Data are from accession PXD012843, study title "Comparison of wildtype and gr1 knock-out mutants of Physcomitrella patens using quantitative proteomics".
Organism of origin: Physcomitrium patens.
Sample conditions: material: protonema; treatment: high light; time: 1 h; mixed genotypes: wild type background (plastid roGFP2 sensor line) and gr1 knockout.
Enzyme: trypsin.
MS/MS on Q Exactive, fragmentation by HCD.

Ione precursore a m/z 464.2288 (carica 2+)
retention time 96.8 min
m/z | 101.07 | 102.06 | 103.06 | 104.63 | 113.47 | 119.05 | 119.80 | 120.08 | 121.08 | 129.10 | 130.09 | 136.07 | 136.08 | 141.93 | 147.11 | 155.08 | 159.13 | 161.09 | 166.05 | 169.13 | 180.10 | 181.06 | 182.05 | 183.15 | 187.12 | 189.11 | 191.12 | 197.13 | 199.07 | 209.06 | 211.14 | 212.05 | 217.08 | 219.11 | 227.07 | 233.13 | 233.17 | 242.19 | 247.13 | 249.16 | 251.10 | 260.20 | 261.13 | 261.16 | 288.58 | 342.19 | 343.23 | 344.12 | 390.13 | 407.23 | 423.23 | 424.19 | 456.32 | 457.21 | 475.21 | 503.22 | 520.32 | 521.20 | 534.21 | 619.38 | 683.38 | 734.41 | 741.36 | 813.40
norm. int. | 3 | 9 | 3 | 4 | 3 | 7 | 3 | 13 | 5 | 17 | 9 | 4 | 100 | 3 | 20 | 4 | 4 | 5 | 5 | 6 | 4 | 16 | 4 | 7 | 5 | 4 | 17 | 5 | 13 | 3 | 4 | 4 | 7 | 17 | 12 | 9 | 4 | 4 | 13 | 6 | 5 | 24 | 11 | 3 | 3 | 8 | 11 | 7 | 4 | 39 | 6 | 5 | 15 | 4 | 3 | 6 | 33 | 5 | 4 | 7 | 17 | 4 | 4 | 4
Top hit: EDYLM(ox)LK
Est. probability: 50%
Close rivals: EDYLM(ox)IK - 50%
Neutral mass: 926.443 Da
Fragment ions (top candidate): 102.06 a1 | 129.10 y1-H2O | 130.09 y1-NH3 | 136.08 imm Y | 147.11 y1 | 217.08 a2 | 227.07 b2-H2O | 233.13 internal LM(ox)-CO | 242.19 y2-H2O | 260.20 y2 | 261.13 internal LM(ox) | 342.19 y5++ | 343.23 y3-CH4SO | 390.13 b3-H2O | 407.23 y3 | 424.19 internal YLM(ox) | 456.32 y4-CH4SO | 503.22 b4-H2O | 520.32 y4 | 619.38 y5-CH4SO | 683.38 y5 | 734.41 y6-CH4SO